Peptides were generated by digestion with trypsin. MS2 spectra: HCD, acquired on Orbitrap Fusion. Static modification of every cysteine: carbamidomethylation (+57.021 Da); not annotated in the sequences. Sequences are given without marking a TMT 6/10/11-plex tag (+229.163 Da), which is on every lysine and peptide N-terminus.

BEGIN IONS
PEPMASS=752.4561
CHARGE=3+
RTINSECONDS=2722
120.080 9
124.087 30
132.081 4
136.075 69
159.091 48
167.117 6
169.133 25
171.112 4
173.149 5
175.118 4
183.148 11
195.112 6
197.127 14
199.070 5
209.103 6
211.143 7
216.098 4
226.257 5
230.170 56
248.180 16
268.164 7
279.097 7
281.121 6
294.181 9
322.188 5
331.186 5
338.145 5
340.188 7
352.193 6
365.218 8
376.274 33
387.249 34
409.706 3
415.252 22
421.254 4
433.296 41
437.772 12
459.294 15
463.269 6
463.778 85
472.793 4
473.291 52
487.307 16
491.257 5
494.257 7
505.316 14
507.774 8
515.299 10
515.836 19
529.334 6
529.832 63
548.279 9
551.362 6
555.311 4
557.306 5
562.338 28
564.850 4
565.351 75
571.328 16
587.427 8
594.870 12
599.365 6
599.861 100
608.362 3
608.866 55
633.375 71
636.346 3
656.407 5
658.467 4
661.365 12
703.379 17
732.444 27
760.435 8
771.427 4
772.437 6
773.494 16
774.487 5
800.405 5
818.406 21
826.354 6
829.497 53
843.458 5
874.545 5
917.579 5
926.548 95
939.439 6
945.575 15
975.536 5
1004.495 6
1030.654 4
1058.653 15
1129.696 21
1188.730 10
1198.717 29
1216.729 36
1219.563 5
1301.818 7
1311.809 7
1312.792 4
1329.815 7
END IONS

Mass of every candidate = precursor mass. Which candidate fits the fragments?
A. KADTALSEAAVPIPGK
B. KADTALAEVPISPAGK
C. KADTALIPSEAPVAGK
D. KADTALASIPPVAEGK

KADTALASIPPVAEGK, choice D.

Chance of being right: 99%
Fragment ions: 376.27 [y1], 433.30 [y2], 562.34 [y3], 633.38 [y4], 732.44 [y5], 829.50 [y6], 415.25 [y6^2], 926.55 [y7], 463.78 [y7^2], 587.43 [b1], 658.47 [b2], 773.49 [b3], 387.25 [b3^2], 874.55 [b4], 437.77 [b4^2], 945.58 [b5], 473.29 [b5^2], 1058.65 [b6], 529.83 [b6^2], 1129.70 [b7], 565.35 [b7^2], 1216.73 [b8], 608.87 [b8^2], 1329.82 [b9], 1198.72 [b8-18], 599.86 [b8-18^2], 1311.81 [b9-18], 1312.79 [b9-17], 656.41 [b9-18^2], 917.58 [a5], 1188.73 [a8], 1301.82 [a9], 167.12 [int(PP-28)], 169.13 [int(PV-28)], 171.11 [int(VA)], 183.15 [int(IP-28)], 195.11 [int(PP)], 197.13 [int(PV)], 211.14 [int(IP)], 268.16 [int(PVA)], 294.18 [int(PPV)], 365.22 [int(PPVA)], 494.26 [int(PPVAE)], 230.17 [tag ion]